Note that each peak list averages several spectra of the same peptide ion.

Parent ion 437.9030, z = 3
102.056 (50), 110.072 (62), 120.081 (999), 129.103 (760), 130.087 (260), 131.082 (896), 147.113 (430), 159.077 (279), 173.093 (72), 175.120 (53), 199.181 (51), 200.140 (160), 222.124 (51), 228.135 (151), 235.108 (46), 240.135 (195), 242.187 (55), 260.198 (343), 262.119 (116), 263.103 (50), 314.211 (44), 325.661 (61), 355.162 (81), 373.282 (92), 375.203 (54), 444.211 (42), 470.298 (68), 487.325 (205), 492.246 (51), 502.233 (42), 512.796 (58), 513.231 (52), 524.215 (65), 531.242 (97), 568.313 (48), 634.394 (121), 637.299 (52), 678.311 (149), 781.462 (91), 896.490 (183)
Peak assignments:
102.056	immonium E
120.081	immonium F
129.103	y1-H2O
130.087	y1-NH3
131.082	a2
147.113	y1
159.077	b2
200.140	internal NI-CO
228.135	internal NI
235.108	internal DF-CO
242.187	y2-H2O
260.198	y2
262.119	internal FN
263.103	internal DF
373.282	y3
375.203	internal FNI
444.211	internal AEKD
470.298	y4-NH3
487.325	y4
512.796	y8++
513.231	b5-H2O
524.215	internal DFFN
531.242	b5
568.313	y9-H2O++
634.394	y5
678.311	b6
781.462	y6
896.490	y7
Candidates:
* SAEKDFFNILK (99%)
Modified residues: none; Elemental formula: C61H94N14O18; Cleavages seen: 9 of 10; Stretches of unproven order: S1-A2

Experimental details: The biological source of the sample is Escherichia coli. The data were collected using HCD fragmentation.